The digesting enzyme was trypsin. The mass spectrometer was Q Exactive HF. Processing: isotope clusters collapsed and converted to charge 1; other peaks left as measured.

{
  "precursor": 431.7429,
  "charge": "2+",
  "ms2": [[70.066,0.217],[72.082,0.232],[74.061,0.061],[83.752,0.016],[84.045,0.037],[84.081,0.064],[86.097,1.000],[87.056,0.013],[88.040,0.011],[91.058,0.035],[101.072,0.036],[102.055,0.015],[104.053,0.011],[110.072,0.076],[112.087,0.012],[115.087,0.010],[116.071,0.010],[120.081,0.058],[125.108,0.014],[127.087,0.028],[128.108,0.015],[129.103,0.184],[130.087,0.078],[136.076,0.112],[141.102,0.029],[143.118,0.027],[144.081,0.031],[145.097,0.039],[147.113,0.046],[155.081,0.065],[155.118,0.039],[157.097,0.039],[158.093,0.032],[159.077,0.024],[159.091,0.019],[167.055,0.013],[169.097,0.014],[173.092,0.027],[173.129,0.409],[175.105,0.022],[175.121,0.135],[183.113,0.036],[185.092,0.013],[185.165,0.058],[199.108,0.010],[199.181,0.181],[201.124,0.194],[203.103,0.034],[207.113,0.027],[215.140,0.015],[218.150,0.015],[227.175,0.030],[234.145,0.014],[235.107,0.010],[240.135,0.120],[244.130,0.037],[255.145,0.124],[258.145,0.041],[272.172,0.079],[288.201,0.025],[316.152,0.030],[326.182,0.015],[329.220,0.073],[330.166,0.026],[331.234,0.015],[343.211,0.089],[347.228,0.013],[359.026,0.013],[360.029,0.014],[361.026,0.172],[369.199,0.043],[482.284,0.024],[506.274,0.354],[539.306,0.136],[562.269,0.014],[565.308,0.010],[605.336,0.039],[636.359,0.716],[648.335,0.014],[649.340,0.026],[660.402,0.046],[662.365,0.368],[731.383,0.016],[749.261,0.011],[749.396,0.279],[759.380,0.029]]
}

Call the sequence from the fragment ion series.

The uncharged mass of the precursor at m/z 431.7429 (2+) is 861.471 Da.

The y-ion series, read from the C-terminus, with a start of 19.018 (water plus a proton):
y1 175.121: +156.103 = R
y2 272.172: +97.051 = P
y3 343.211: +71.039 = A
y4 506.274: +163.063 = Y
y5 605.336: +99.062 = V
y6 662.365: +57.029 = G
y7 749.396: +87.031 = S
MH+ - last y ion: 113.08 = L/I

The b series goes from the N-terminus, and its starting value is a proton (1.007):
b2 201.124: +200.117 = a mass that would fit L/I + S, or T + V
b3 258.145: +57.021 = G

With a calculated mass of 861.471 Da, LSGVYAPR is the matched peptide. These steps cannot tell L from I.

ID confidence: confident
Explained peaks: imm(P) 70.066, imm(V) 72.082, imm(L/I) 86.097, imm(R-NH3) 112.087, internal-GV-CO 129.103, imm(Y) 136.076, internal-AP-CO 141.102, internal-GV 157.097, y1-NH3 158.093, internal-AP 169.097, a2 173.129, y1 175.121, b2-H2O 183.113, b2 201.124, internal-YA-CO 207.113, internal-YA 235.107, b3-H2O 240.135, internal-SGV 244.130, y2-NH3 255.145, b3 258.145, y2 272.172, y3-NH3 326.182, y3 343.211, y4 506.274, y5 605.336, y6 662.365, y7-H2O 731.383, y7 749.396